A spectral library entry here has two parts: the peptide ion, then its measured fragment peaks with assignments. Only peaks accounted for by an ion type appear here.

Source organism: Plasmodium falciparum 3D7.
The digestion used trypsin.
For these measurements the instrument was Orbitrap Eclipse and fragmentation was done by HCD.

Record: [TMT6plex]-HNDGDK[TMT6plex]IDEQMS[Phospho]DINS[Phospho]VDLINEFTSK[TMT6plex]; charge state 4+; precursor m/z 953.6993
110.071 13 immonium H
120.081 20 immonium F
230.170 100 whole tag
357.176 7 int(INE)
367.229 10 b1+
376.275 71 y1+
391.161 4 int(NEF)
463.307 51 y2+
481.271 5 b2+
563.307 6 b6++
564.355 58 y3+
596.298 26 b3+
619.847 12 b7++
677.361 29 b8++
677.862 35 b8++ M+1
711.423 37 y4+
741.882 15 b9++
768.346 18 b5+
805.911 14 b10++
806.412 23 b10++ M+1
840.464 12 y5+
905.942 7 b12-H3PO4++
937.484 6 y6-NH3+
963.454 21 b13-H3PO4++
963.955 38 b13-H3PO4++ M+1
1019.998 5 b14-H3PO4++
1067.589 6 y7+
Assignment confidence: 99%

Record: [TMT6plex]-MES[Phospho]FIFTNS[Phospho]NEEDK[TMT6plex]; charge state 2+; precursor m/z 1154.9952
120.081 4 immonium F
230.170 100 whole tag
333.216 12 a1+
359.249 1 y1-NH3+
361.211 15 b1+
376.276 41 y1+
462.258 9 a2+
473.292 2 y2-H2O+
490.253 19 b2+
491.302 8 y2+
559.275 21 b3-H3PO4+
602.335 2 y3-H2O+
620.345 5 y3+
706.343 18 b4-H3PO4+
731.378 2 y4-H2O+
749.388 2 y4+
819.426 9 b5-H3PO4+
846.406 2 y5-NH3+
863.430 5 y5+
889.413 1 a5+
917.403 1 b5+
932.451 6 y6-H3PO4+
966.495 5 b6-H3PO4+
1046.495 4 y7-H3PO4+
1067.540 2 b7-H3PO4+
1147.539 4 y8-H3PO4+
1181.582 3 b8-H3PO4+
1294.608 5 y9-H3PO4+
Assignment confidence: 90%
Runners-up: [TMT6plex]-MESFIFT[Phospho]NS[Phospho]NEEDK[TMT6plex] [5%]

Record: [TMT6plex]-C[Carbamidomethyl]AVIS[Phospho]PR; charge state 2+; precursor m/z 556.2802
112.087 2 immonium R-NH3
158.092 2 y1-NH3+
175.119 15 y1+
230.170 34 whole tag
254.161 2 y2-H2O+
255.145 5 y2-NH3+
272.172 35 y2+
341.193 2 y3-H3PO4+
362.206 6 a1+
390.201 15 b1+
433.243 7 a2+
454.277 3 y4-H3PO4+
461.238 27 b2+
507.292 100 p-H3PO4++
532.311 8 a3+
553.346 3 y5-H3PO4+
560.306 33 b3+
624.382 6 y6-H3PO4+
645.394 2 a4+
673.390 7 b4+
742.411 18 b5-H3PO4+
Assignment confidence: 99%

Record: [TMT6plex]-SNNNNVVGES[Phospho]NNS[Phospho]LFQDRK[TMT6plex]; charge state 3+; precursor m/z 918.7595
120.081 5 immonium F
229.093 8 int(NN)
230.170 100 whole tag
266.692 23 y2++
289.207 6 a1+
317.202 12 b1+
324.206 3 y3++
376.276 34 y1+
388.235 3 y4++
403.250 4 a2+
431.245 12 b2+
461.769 3 y5++
515.350 9 y2-NH3+
517.293 5 a3+
518.311 6 y6++
532.377 13 y2+
545.288 15 b3+
609.843 3 y8-H3PO4++
630.377 5 y3-NH3+
631.336 5 a4+
647.404 3 y3+
659.331 23 b4+
745.379 10 a5+
756.347 9 b5-NH3+
758.435 7 y4-NH3+
773.373 48 b5+
775.462 3 y4+
844.445 23 a6+
855.417 5 b6-NH3+
872.441 29 b6+
905.503 7 y5-NH3+
922.529 4 y5+
943.514 3 a7+
954.484 5 b7-NH3+
971.510 16 b7+
1011.505 2 b8-NH3+
1028.530 5 b8+
1104.634 4 y7-H3PO4+
1157.571 4 b9+
Assignment confidence: 99%

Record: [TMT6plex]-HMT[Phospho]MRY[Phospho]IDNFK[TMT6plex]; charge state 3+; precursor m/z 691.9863
110.071 97 immonium H
120.081 3 immonium F
136.076 3 immonium Y
230.170 100 whole tag
339.234 9 a1+
367.229 42 b1+
376.276 44 y1+
523.344 22 y2+
637.387 24 y3+
734.403 2 y4-H2O+
735.390 2 y4-NH3+
752.415 16 y4+
Assignment confidence: 98%